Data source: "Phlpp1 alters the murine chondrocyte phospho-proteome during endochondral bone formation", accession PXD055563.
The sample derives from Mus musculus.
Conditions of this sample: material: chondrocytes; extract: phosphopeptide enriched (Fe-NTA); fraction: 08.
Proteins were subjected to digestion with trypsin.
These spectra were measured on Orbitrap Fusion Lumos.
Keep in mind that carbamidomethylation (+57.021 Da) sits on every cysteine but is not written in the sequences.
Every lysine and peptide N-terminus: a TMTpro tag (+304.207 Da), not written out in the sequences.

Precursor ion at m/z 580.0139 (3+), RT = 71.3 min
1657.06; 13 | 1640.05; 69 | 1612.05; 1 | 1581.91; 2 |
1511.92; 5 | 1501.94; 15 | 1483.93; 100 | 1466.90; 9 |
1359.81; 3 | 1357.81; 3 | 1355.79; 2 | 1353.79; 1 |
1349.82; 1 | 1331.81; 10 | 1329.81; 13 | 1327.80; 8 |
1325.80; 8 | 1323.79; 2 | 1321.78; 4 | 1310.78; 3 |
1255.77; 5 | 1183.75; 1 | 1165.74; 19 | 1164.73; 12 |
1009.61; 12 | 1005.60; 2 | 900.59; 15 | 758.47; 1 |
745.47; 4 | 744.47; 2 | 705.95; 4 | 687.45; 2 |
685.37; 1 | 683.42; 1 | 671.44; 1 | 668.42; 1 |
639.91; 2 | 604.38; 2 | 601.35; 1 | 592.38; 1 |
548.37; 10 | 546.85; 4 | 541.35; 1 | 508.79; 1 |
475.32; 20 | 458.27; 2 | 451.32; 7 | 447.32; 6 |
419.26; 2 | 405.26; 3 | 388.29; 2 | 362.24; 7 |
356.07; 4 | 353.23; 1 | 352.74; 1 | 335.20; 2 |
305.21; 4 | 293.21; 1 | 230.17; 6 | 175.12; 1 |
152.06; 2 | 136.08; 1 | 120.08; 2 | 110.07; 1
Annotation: 475.32 -> b2; 1165.74 -> y8-98; 900.59 -> y5; 548.37 -> y2; 451.32 -> y1; 362.24 -> b1; 447.32 -> a2; 305.21 -> whole tag; 546.85 -> b8-98^2; 687.45 -> y3-17; 639.91 -> y9-98^2; 671.44 -> b4; 352.74 -> y3^2; 353.23 -> PVR internal
Sequence: GIPVS[Phospho]PVRPK
Certainty: 0.99
Elemental formula: C64[13C]14H135N16[15N]4O21P | Monoisotopic mass: 1737.0199 Da | Mass error: -0.0 ppm | Matched intensity: 22% | Cleavages seen: 7 of 9 | Stretches of unproven order: P3-V4, P6-V7